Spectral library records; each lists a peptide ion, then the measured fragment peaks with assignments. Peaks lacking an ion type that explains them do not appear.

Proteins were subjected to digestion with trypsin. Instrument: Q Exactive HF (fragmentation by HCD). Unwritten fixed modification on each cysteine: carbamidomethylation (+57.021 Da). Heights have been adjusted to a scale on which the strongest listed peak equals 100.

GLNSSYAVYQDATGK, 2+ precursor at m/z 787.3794
129.102 40 y1-H2O
130.086 11 y1-NH3
136.076 47 imm Y
143.118 96 a2
147.113 24 y1
171.113 47 b2
174.087 15 NS-CO internal
184.071 11 NS-H2O internal
186.124 9 y2-H2O
200.139 14 LN-CO internal
202.082 44 NS internal
204.135 26 y2
228.135 15 LN internal
235.109 7 YA internal
244.094 7 QD internal
285.157 27 b3
292.130 13 YQ internal
305.183 31 y3
322.140 8 SYA internal
334.178 8 YAV internal
354.177 10 b4-H2O
372.189 12 b4
376.220 27 y4
407.157 13 YQD internal
409.171 7 SSYA internal
441.210 10 b5-H2O
491.248 40 y5
602.280 13 y6-NH3
604.273 9 b6-H2O
619.306 28 y6
675.308 6 b7-H2O
764.357 8 y7-H2O
782.369 100 y7
881.438 58 y8
952.474 83 y9
1115.536 52 y10
1202.569 32 y11
1289.602 20 y12
1403.658 7 y13
Confidence: 99%